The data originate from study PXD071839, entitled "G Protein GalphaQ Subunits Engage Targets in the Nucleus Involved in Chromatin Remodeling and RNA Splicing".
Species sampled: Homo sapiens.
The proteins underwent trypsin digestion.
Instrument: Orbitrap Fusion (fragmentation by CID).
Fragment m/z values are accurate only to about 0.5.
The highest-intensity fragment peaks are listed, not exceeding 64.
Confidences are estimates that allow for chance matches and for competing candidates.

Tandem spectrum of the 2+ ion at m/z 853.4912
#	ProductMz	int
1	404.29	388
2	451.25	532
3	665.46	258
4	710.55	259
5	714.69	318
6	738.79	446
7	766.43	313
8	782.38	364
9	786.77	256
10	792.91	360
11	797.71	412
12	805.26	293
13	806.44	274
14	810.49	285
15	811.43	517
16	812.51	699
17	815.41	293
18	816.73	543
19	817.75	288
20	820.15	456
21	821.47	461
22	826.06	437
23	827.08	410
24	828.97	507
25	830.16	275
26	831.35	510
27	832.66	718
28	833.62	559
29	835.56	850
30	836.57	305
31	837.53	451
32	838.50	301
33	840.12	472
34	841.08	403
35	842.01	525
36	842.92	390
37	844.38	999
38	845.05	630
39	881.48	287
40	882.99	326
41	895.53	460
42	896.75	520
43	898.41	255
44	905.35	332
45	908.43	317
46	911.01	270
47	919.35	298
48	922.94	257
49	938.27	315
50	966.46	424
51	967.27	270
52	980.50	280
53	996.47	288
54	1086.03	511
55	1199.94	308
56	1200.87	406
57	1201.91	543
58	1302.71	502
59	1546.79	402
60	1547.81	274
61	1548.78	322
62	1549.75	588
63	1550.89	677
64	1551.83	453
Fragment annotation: [(404.29, "b1+"), (451.25, "y1+"), (710.55, "y3+"), (782.38, "b4+"), (811.43, "y4+"), (844.38, "p-H2O++"), (895.53, "b5+"), (996.47, "b6+"), (1302.71, "y8+")]
Best hit: (tmtpro)-VYSQLTMQK(tmtpro) (fairly confident, 90%)
PTMs: a TMTpro tag on the N-terminus and a TMTpro tag on K9
Calculated mass: 1704.9730 Da
Precursor mass error: -3.0 ppm
Bond coverage: 5 of 8
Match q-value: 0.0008
From protein: Epidermal growth factor receptor kinase substrate 8-like protein 2 (EPS8L2, Q9H6S3)
Species: Homo sapiens
Observed mass: 1704.968 Da